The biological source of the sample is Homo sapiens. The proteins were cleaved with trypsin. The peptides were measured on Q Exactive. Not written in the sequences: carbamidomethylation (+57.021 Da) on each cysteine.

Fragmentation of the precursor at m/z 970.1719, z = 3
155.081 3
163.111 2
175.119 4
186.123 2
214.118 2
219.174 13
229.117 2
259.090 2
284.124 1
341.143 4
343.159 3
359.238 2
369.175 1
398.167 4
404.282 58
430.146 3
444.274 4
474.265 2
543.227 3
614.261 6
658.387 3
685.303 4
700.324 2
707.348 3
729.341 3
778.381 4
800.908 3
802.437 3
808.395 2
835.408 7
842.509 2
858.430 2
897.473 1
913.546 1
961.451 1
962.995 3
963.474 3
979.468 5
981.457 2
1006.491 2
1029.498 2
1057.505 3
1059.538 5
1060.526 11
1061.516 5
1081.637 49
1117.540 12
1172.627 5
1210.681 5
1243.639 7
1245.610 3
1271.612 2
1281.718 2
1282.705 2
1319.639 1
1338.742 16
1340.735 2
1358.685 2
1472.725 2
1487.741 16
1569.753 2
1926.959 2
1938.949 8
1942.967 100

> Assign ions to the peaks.
175.119 → y1
474.265 → y4
658.387 → y6
842.509 → y8
913.546 → y9
1081.637 → y11
1210.681 → y12
1281.718 → y13
1338.742 → y14
707.348 → b6
778.381 → b7
835.408 → b8
1060.526 → b11
1117.540 → b12
1271.612 → b14
729.341 → b16^2
1358.685 → b30-H2O^2
214.118 → AAA internal
341.143 → PGAD internal
369.175 → AEPA internal

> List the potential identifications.
AQLQHEAGPGAGPGADLGAEPAAALALLGER
Probability: 99%

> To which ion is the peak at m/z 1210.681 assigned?
The peak at m/z 1210.681 belongs to y12, i.e. the last 12 residues (EPAAALALLGER), charge 1+.

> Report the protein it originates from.
Angiopoietin-related protein 6 (ANGPTL6, Q8NI99), residues 112 to 142.

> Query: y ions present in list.
y1, y4, y6, y8, y9, y11, y12, y13 and y14.

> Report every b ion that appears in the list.
b6, b7, b8, b11, b12, b14 and b16.